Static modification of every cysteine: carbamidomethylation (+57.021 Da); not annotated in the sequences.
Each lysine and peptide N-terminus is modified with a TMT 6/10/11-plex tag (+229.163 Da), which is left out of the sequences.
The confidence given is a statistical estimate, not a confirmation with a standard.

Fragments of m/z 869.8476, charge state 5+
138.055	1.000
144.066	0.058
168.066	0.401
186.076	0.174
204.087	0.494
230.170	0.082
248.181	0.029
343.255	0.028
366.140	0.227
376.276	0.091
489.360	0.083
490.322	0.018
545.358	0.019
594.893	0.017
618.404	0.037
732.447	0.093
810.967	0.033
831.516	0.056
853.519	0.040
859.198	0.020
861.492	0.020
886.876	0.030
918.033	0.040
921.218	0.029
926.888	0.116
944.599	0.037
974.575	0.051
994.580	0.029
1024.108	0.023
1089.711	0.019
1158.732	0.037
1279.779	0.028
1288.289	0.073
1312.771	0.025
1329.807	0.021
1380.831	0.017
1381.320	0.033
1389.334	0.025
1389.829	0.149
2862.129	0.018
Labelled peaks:
  138.055 oxonium HexNAc fragment
  144.066 oxonium HexNAc fragment
  168.066 oxonium HexNAc-2H2O
  186.076 oxonium HexNAc-H2O
  204.087 oxonium HexNAc
  230.170 whole tag
  343.255 b(1)
  366.140 oxonium HexHexNAc
  376.276 y(1)
  489.360 y(2)
  490.322 b(2)
  545.358 b(5)++
  594.893 b(6)++
  618.404 y(3)
  732.447 y(4)
  831.516 y(5)
  859.198 Y0+++
  926.888 Y1+++
  944.599 y(6)
  994.580 Y2+++
  1089.711 b(5)
  1158.732 y(8)
  1288.289 Y0++
  1389.829 Y1++
Rank 1: IFLKEVN[Glycan:HexNAc4Hex5Fuc1]DTLLVNELK picked at isotope +1, probability 90%
Modified residues: an N-glycan of composition HexNAc4Hex5Fuc1 on N7
Calculated monoisotopic mass: 4343.2000 Da
Intensity explained: 88%
Bonds covered: 11 of 15
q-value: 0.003
Taxon: Homo sapiens
Observed mass: 4344.202 Da (M+1 peak)
Stretches of unproven order: L3-E5, N7-D8, T9-L10

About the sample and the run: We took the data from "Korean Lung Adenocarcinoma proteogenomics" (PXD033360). Material from Homo sapiens was analysed. The sample: material: lung tissue; clinical group: never-smoker lung adenocarcinoma without EGFR or ALK alteration; extract: tryptic peptides, high-pH reversed-phase fraction, global proteome; fraction: 17. The proteins were cleaved with trypsin. Instrument and fragmentation method: Q Exactive, HCD.